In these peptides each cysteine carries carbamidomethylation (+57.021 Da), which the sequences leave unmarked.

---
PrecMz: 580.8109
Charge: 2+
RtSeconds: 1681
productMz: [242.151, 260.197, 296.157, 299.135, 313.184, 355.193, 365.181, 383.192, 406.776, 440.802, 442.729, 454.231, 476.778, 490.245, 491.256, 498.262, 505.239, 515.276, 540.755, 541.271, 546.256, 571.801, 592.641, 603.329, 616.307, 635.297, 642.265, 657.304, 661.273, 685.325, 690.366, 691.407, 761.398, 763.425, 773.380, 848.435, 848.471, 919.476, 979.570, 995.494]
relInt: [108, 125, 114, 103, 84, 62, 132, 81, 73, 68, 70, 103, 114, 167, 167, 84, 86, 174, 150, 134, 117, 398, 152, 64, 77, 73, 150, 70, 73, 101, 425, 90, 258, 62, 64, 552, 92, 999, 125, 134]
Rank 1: QIASASLDDLK, probability 99%
Modifications: none
Calculated monoisotopic mass: 1159.6085 Da
Precursor error: -1.1 ppm
Share of listed intensity explained: 58%
Backbone bonds with an ion: 7 of 10
Precursor neutral mass: 1159.607 Da
Termini: one end was not made by the enzyme
Fragment matches:
y9: 919.476
y8: 848.435
y6: 690.366
parent-H2O^2+: 571.801
y7: 761.398
y4: 490.245
b6-NH3: 541.271
y2: 260.197
b3-NH3: 296.157
b2: 242.151
b5-NH3: 454.231
b3: 313.184
b4-NH3: 383.192
y5: 603.329

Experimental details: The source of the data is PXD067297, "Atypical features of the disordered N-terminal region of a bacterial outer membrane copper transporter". The biological source of the sample is Caulobacter vibrioides NA1000. Recorded for this sample: strain: NA1000; medium: PYE. The proteins had been digested by trypsin. Data acquired on timsTOF Pro.